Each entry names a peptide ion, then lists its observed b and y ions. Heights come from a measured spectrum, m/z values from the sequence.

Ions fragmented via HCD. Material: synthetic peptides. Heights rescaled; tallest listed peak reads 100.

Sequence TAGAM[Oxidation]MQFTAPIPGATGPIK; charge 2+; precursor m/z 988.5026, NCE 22
• pk 357.2496 10 "y(3)"
• pk 414.2711 10 "y(4)"
• pk 448.1860 6 "b(5)"
• pk 515.3188 3 "y(5)"
• pk 579.2265 11 "b(6)"
• pk 707.2851 15 "b(7)"
• pk 740.4301 99 "y(8)"
• pk 838.4310 5 "y(16)(2+)"
• pk 854.3535 22 "b(8)"
• pk 902.4602 15 "y(18)(2+)"
• pk 950.5670 100 "y(10)"
• pk 955.4012 14 "b(9)"
• pk 1021.6041 39 "y(11)"
• pk 1026.4384 41 "b(10)"
• pk 1122.6517 49 "y(12)"
• pk 1236.5752 47 "b(12)"
• pk 1269.7201 41 "y(13)"
• pk 1397.7787 19 "y(14)"
• pk 1528.8192 12 "y(15)"

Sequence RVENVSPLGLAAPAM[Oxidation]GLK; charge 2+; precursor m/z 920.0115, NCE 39
• pk 147.1128 75 "y(1)"
• pk 256.1768 5 "b(2)"
• pk 260.1969 30 "y(2)"
• pk 317.2183 61 "y(3)"
• pk 385.2194 29 "b(3)"
• pk 464.2537 12 "y(4)"
• pk 476.7642 32 "b(9)(2+)"
• pk 499.2623 20 "b(4)"
• pk 533.3062 20 "b(10)(2+)"
• pk 535.2908 7 "y(5)"
• pk 568.8248 9 "b(11)(2+)"
• pk 598.3307 32 "b(5)"
• pk 632.3436 30 "y(6)"
• pk 652.8697 4 "b(13)(2+)"
• pk 685.3628 62 "b(6)"
• pk 703.3807 9 "y(7)"
• pk 895.4996 16 "b(8)"
• pk 952.5211 100 "b(9)"
• pk 1065.6051 30 "b(10)"
• pk 1136.6422 62 "b(11)"
• pk 1207.6793 80 "b(12)"
• pk 1375.7692 11 "b(14)"

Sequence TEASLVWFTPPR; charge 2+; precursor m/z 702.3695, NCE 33
• pk 175.1190 10 "y(1)"
• pk 231.0975 49 "b(2)"
• pk 272.1717 5 "y(2)"
• pk 302.1347 18 "b(3)"
• pk 369.2245 51 "y(3)"
• pk 389.1667 8 "b(4)"
• pk 470.2722 23 "y(4)"
• pk 502.2508 7 "b(5)"
• pk 601.3192 5 "b(6)"
• pk 617.3406 37 "y(5)"
• pk 787.3985 2 "b(7)"
• pk 803.4199 100 "y(6)"
• pk 902.4883 54 "y(7)"
• pk 934.4669 2 "b(8)"
• pk 1015.5724 15 "y(8)"
• pk 1102.6044 23 "y(9)"
• pk 1173.6415 33 "y(10)"